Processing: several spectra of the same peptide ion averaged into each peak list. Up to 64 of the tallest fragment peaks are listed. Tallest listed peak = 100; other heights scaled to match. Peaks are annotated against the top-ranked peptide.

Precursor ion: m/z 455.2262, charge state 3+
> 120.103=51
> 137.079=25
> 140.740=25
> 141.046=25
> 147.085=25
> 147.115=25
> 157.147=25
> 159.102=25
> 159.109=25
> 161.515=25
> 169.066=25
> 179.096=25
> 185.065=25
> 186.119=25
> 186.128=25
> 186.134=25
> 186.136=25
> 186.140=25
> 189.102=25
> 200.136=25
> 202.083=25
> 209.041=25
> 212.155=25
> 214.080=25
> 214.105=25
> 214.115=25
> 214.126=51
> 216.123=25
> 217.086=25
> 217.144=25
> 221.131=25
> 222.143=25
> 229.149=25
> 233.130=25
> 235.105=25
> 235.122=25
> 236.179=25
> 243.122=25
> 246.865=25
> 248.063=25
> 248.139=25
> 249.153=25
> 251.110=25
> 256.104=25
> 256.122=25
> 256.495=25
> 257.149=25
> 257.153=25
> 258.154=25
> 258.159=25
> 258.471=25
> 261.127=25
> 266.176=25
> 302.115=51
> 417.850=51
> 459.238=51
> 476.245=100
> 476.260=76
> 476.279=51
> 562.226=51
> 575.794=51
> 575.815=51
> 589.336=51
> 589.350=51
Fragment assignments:
y1	147.115
a2	186.128
b2	214.115
y2-NH3	258.154
y4-NH3	459.238
y4	476.245
y9²⁺	575.794
y5	589.336
Possible peptides:
  NVPYDWINSQK, probability 90%
PTMs: none
Elemental formula: C62H90N16O19
Bond coverage: 4 of 10

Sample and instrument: The biological source of the sample is Zea mays. Which fragmentation method? CID.